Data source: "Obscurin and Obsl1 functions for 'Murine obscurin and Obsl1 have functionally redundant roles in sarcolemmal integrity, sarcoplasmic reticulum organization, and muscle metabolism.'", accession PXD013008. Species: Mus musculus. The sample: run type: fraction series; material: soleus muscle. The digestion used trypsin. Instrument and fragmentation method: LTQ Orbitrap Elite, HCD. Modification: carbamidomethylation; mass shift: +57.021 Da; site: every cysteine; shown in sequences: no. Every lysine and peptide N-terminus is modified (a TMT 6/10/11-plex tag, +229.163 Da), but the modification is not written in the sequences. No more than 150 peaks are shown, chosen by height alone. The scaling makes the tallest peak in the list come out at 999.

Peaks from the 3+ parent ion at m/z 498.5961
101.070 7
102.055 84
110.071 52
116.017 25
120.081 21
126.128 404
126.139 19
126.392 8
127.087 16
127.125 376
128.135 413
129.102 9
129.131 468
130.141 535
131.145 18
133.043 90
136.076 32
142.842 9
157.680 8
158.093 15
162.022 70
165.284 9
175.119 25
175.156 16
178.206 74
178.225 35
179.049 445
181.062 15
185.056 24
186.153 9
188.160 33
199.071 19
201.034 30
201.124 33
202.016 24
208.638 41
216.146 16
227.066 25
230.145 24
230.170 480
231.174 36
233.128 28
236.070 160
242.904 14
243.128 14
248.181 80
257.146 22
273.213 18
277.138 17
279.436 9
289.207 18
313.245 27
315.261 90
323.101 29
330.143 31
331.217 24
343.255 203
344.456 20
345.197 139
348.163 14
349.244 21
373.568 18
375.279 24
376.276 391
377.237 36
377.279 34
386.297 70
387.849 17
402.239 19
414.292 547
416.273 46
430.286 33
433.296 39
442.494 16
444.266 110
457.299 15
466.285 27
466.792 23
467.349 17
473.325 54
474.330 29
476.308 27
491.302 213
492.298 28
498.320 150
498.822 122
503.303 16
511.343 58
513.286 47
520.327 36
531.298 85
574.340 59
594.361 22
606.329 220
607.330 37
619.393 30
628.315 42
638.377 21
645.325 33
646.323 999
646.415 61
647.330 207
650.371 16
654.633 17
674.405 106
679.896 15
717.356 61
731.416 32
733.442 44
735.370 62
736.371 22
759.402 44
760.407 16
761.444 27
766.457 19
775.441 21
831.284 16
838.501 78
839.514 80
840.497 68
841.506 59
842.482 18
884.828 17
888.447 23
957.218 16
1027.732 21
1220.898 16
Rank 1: DVSDIEDDK
Reliability: 99%
Close rivals: n/a
Precursor mass error: +0.1 ppm; Species: Mus musculus; Order taken from the database: none
Labelled peaks:
m/z 102.055: E immonium
m/z 126.128: tag reporter
m/z 127.125: tag reporter
m/z 128.135: tag reporter
m/z 129.131: tag reporter
m/z 130.141: tag reporter
m/z 131.145: tag reporter
m/z 230.170: intact tag
m/z 231.174: intact tag+i
m/z 345.197: b(1)
m/z 376.276: y(1)
m/z 377.279: y(1)+i
m/z 416.273: a(2)
m/z 444.266: b(2)
m/z 491.302: y(2)
m/z 503.303: a(3)
m/z 513.286: b(3)-H2O
m/z 531.298: b(3)
m/z 606.329: y(3)
m/z 607.330: y(3)+i
m/z 628.315: b(4)-H2O
m/z 646.323: b(4)
m/z 647.330: b(4)+i
m/z 717.356: y(4)-H2O
m/z 731.416: a(5)
m/z 735.370: y(4)
m/z 736.371: y(4)+i
m/z 759.402: b(5)
m/z 760.407: b(5)+i
m/z 888.447: b(6)